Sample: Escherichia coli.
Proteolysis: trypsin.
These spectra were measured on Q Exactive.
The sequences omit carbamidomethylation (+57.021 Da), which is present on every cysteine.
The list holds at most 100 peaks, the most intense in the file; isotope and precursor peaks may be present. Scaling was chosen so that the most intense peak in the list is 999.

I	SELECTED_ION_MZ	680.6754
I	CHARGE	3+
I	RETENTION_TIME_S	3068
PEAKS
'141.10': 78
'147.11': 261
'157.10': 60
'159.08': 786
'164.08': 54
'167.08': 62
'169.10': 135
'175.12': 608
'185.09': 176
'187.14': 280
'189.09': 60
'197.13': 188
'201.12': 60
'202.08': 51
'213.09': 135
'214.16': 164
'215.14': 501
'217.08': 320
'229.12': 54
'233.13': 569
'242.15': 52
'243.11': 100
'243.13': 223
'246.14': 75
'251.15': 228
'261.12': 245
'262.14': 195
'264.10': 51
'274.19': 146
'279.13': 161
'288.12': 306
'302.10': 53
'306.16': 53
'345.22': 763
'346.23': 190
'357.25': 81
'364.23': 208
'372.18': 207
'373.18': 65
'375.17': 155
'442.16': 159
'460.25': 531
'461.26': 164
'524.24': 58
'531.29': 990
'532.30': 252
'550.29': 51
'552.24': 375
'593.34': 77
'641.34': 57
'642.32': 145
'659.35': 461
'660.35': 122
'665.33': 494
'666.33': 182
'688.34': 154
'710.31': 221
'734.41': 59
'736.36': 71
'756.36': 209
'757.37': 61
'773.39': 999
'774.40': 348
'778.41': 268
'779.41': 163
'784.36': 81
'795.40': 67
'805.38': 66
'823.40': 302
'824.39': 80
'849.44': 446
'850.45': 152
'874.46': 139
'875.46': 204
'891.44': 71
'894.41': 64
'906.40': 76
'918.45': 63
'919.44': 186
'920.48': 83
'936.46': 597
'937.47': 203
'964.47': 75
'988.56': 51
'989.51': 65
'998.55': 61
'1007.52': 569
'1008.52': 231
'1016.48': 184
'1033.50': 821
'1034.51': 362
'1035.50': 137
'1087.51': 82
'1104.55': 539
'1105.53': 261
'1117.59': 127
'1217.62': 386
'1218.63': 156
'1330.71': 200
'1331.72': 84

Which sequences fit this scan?
SAN[Deamidated]GELHLIAPYNQADAVR, 0.98

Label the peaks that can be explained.
175.12 y1+ | 274.19 y2+ | 345.22 y3+ | 460.25 y4+ | 531.29 y5+ | 659.35 y6+ | 773.39 y7+ | 936.46 y8+ | 1033.50 y9+ | 1217.62 y11+ | 1330.71 y12+ | 159.08 b2+ | 710.31 b7+ | 1007.52 b10+ | 641.34 y6-H2O+ | 642.32 y6-NH3+ | 756.36 y7-NH3+ | 918.45 y8-H2O+ | 1016.48 y9-NH3+ | 1087.51 y10-NH3+ | 442.16 b5-H2O+ | 805.38 b8-H2O+ | 989.51 b10-H2O+ | 141.10 internal AP-CO | 169.10 internal AP | 215.14 internal EL-CO | 233.13 internal PY-CO | 243.11 internal NQ | 243.13 internal EL | 251.15 internal LH | 261.12 internal PY | 302.10 internal N[Deamidated]GE | 364.23 internal LHL | 375.17 internal PYN | 346.23 y3+ M+1 | 461.26 y4+ M+1 | 532.30 y5+ M+1 | 660.35 y6+ M+1 | 757.37 y7-NH3+ M+1 | 1008.52 b10+ M+1 | 1034.51 y9+ M+1 | 1218.63 y11+ M+1 | 1331.72 y12+ M+1

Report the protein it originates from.
tRNA (adenine(37)-N6)-methyltransferase (trmO, P28634), residues 31 to 49.

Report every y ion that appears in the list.
y1, y2, y3, y4, y5, y6, y7, y8, y9, y11 and y12.

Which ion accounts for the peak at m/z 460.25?
At m/z 460.25: y4+, corresponding to the last 4 residues (DAVR), charge 1+.